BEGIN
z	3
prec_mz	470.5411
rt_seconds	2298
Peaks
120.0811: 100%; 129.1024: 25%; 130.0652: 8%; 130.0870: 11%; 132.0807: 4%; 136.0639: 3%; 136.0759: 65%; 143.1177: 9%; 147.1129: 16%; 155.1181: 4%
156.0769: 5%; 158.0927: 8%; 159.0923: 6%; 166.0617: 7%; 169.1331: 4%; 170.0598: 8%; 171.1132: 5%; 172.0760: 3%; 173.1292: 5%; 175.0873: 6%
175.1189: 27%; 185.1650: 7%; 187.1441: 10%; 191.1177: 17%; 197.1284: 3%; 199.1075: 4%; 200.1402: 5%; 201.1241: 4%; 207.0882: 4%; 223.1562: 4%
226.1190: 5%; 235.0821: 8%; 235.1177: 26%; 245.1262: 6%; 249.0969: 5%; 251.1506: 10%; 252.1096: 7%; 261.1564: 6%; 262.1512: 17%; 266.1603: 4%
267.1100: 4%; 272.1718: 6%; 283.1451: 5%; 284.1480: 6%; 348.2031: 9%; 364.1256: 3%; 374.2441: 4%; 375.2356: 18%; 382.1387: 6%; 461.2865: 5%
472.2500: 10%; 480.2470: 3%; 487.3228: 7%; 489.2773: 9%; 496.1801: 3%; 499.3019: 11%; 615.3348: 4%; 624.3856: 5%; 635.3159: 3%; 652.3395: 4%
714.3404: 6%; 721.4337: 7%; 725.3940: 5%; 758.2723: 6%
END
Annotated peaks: 120.0811 is immonium F; 136.0759 is immonium Y; 158.0927 is y1-17; 173.1292 is int. LS-28; 175.1189 is y1; 201.1241 is int. LS; 245.1262 is y2-17; 249.0969 is int. HE-18; 252.1096 is int. NH; 262.1512 is y2; 267.1100 is int. HE; 364.1256 is int. HED-18; 375.2356 is y3; 382.1387 is int. HED; 472.2500 is y4-17; 489.2773 is y4; 496.1801 is int. NHED; 635.3159 is y5-17; 652.3395 is y5; 758.2723 is b6
Candidates:
  DFNHEDYNLSR 0.99
Modified residues: none
Precursor mass error: +0.5 ppm
Intensity explained: 49%
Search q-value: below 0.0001
Protein match: 3-oxoacyl-[acyl-carrier-protein] synthase 2 (fabF, B4ETD1)
Location: 56-66
Species: Proteus mirabilis
Measured neutral mass: 1408.601 Da
Residues whose order the peaks leave open: D1-D6

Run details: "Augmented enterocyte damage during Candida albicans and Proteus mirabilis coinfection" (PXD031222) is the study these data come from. Species listed for the study: Candida albicans and Proteus mirabilis HI4320. Experimental condition: strain: HI4320; medium: KBM cell culture medium; treatment: none (unconditioned medium); time: 5 h. The digestion used trypsin. Run on Q Exactive HF.